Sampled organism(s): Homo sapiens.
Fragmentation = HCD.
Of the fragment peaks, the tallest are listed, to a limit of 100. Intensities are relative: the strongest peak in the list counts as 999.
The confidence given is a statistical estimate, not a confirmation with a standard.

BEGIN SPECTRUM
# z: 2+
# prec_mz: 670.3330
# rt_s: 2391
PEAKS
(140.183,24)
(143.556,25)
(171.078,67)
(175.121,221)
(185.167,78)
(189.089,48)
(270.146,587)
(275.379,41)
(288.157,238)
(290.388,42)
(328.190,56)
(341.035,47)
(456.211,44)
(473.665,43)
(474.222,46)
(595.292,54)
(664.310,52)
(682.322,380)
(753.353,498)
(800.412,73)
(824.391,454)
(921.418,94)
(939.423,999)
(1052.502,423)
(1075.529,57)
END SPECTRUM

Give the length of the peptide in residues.
A total of 13 residues.

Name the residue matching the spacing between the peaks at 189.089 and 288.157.
The gap equals 99.068 and corresponds to valine (V), which has a residue mass of 99.068.

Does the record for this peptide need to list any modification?
Modifications to report: none.

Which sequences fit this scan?
STVIDAASGTFDR
Reliability: 99%
Competing matches: none in contention

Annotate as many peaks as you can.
{"y9": 939.423, "b3-H2O": 270.146, "y7": 753.353, "y8": 824.391, "y10": 1052.502, "y6": 682.322, "b3": 288.157, "y1": 175.121, "y9-H2O": 921.418, "b2-H2O": 171.078, "int. VID": 328.190, "y5": 595.292, "y6-H2O": 664.310, "b2": 189.089}

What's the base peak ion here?
The peak at m/z 939.423 comes from y9, that is, the last 9 residues (DAASGTFDR), charge 1+.